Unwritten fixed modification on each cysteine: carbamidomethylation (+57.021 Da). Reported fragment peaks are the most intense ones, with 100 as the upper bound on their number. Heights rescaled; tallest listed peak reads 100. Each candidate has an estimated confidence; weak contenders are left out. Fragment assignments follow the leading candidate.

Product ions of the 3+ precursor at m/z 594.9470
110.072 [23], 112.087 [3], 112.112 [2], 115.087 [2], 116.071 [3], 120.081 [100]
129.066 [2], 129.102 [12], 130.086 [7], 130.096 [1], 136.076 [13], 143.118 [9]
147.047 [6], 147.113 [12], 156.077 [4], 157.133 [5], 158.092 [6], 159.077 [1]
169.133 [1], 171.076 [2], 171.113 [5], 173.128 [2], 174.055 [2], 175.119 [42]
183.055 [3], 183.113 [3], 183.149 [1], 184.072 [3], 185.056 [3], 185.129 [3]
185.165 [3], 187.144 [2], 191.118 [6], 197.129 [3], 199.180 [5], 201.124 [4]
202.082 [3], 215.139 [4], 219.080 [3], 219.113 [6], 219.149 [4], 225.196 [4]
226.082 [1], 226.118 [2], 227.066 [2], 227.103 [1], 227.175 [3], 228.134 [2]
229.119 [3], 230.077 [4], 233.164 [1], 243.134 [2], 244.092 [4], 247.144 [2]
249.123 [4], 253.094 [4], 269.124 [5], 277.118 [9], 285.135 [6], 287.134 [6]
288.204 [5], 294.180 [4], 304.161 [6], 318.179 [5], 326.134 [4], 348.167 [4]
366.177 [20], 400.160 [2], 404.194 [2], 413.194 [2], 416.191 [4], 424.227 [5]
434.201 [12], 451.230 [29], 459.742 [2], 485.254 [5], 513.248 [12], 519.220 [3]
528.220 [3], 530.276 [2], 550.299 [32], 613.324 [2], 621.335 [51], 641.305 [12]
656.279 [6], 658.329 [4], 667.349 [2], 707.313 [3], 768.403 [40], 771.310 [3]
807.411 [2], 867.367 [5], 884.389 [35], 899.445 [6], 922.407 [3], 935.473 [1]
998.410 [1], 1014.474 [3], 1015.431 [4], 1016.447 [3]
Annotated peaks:
  175.119 y(1)+ +R
  304.161 y(2)+ +E
  451.230 y(3)+ +F
  226.118 y(3)++
  550.299 y(4)+ +V
  621.335 y(5)+ +A
  768.403 y(6)+ +F
  899.445 y(7)+ +M
  1014.474 y(8)+ +D
  229.119 b(2)+ +LD
  366.177 b(3)+ +H
  513.248 b(4)+ +F
  641.305 b(5)+ +Q
  884.389 b(7)+ +QD
  1015.431 b(8)+ +M
  158.092 y(1)-NH3+
  287.134 y(2)-NH3+
  434.201 y(3)-NH3+
  348.167 b(3)-H2O+
  867.367 b(7)-NH3+
  998.410 b(8)-NH3+
  201.124 a(2)+
  485.254 a(4)+
  143.118 AV-CO internal
  171.113 AV internal
  191.118 FA-CO internal
  219.113 FA internal
  219.149 VF-CO internal
  244.092 QD internal
  247.144 VF internal
  249.123 FE-CO internal
  253.094 DH internal
  277.118 FE internal
  285.135 HF internal
  318.179 FAV internal
  400.160 DHF internal
  404.194 FQQ internal
  413.194 HFQ internal
  519.220 FQQD internal
  528.220 DHFQ internal
  110.072 imm H
  112.087 imm R-NH3
  120.081 imm F
Proposed sequence: LDHFQQDMFAVFER - 99%
Elemental formula: C81H115N21O23S
Share of listed intensity explained: 73%
Backbone bonds with an ion: 12 of 13
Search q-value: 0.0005
Observed mass: 1781.819 Da
Stretches of unproven order: L1-D2

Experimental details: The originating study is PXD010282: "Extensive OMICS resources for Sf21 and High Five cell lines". Organisms in this study: Spodoptera frugiperda and Trichoplusia ni. Sample conditions: strain: Sf21; material: cells; extract: tryptic peptides, high pH reversed-phase prefractionated; method: MaxQuant Andromeda peak list, HCD FTMS. The protease used was trypsin. Peaks come from MaxQuant's processed lists, in which most multiply charged fragments are given as 1+.